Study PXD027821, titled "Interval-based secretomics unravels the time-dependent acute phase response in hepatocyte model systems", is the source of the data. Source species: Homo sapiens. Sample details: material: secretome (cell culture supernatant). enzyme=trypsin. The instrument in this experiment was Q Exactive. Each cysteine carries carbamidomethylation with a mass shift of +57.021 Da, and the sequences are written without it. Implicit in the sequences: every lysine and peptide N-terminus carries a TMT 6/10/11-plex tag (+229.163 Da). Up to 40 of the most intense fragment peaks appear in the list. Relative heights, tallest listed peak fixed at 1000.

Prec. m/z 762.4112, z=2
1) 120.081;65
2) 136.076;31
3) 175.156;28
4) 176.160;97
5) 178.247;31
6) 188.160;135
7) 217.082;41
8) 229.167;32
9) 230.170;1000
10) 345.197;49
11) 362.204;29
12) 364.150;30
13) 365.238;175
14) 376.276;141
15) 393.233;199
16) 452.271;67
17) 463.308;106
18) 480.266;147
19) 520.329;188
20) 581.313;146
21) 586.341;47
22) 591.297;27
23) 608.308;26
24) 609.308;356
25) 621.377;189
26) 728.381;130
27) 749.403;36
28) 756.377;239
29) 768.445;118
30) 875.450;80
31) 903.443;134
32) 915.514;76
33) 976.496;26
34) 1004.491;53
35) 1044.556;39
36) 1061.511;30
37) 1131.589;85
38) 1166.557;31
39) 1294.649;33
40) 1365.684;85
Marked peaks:
- immonium F, 120.08
- immonium Y, 136.08
- SE internal, 217.08
- cleaved tag, 230.17
- SEF internal, 364.15
- a1, 365.24
- y1, 376.28
- b1, 393.23
- a2, 452.27
- y2, 463.31
- b2, 480.27
- y3, 520.33
- a3, 581.31
- b3-H2O, 591.30
- b3, 609.31
- y4, 621.38
- a4, 728.38
- b4, 756.38
- y5, 768.45
- a5, 875.45
- b5, 903.44
- y6, 915.51
- a6, 976.50
- b6, 1004.49
- y7, 1044.56
- b7, 1061.51
- y8, 1131.59
Potential peptides: {"YSEFFTGSK": 0.99}
PTMs: only the fixed ones | Chemical formula: C66[13C]8H108N12[15N]2O20 | Monoisotopic mass: 1522.8073 Da | Precursor error: +0.3 ppm | Matched intensity: 86% | Species: Homo sapiens | Observed mass: 1522.808 Da